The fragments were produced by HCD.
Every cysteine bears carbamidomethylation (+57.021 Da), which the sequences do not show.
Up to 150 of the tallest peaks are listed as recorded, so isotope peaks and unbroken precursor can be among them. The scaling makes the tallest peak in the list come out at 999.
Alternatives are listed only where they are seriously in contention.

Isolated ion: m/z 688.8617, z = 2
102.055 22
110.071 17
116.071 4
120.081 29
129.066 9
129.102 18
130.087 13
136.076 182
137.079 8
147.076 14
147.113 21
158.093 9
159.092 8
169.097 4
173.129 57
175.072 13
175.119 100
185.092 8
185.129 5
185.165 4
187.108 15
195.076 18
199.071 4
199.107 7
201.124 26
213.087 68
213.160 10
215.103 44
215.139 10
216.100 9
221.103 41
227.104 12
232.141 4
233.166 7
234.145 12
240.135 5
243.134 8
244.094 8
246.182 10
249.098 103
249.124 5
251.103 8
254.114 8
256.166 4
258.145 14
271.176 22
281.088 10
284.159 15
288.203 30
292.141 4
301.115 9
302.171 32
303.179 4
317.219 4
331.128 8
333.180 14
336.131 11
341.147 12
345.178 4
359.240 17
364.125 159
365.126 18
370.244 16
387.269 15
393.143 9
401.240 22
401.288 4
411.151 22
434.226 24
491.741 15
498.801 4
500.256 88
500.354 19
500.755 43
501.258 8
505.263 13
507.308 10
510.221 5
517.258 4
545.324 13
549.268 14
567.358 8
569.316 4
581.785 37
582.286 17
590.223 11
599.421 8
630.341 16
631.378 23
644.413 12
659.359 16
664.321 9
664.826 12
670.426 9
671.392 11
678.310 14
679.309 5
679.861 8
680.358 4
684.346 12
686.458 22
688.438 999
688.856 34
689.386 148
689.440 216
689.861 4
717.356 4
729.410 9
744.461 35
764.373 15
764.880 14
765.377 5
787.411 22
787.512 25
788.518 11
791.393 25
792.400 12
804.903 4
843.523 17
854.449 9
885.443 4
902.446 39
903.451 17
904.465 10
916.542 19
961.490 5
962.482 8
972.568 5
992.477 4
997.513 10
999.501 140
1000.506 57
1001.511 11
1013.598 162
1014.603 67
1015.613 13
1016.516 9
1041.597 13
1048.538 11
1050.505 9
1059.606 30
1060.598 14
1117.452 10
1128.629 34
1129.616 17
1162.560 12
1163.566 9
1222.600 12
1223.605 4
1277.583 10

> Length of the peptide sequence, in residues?
12 amino acid residues.

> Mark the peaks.
175.119 is y1 | 288.203 is y2 | 387.269 is y3 | 500.354 is y4 | 599.421 is y5 | 686.458 is y6 | 787.512 is y7 | 916.542 is y8 | 1013.598 is y9 | 507.308 is y9^2 | 1128.629 is y10 | 249.098 is b2 | 364.125 is b3 | 590.223 is b5 | 158.093 is y1-17 | 271.176 is y2-17 | 370.244 is y3-17 | 221.103 is a2 | 336.131 is a3 | 679.861 is parent-18^2 | 401.240 is internal TSVL | 102.055 is E immonium | 110.071 is H immonium | 365.126 is b3 isotope | 680.358 is parent-18^2 isotope | 788.518 is y7 isotope | 1014.603 is y9 isotope | 1015.613 is y9 2nd isotope

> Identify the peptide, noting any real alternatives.
(-17.03)-QHDPETSVLVLR - firm
Further peaks fit a co-eluting peptide: VDYPDQNWAIR, charge 2, m/z 688.83; its peaks: 215.103 is b2 | 359.240 is y3 | 659.359 is y5 | 902.446 is y7 | 999.501 is y8 | 1162.560 is y9 | 1277.583 is y10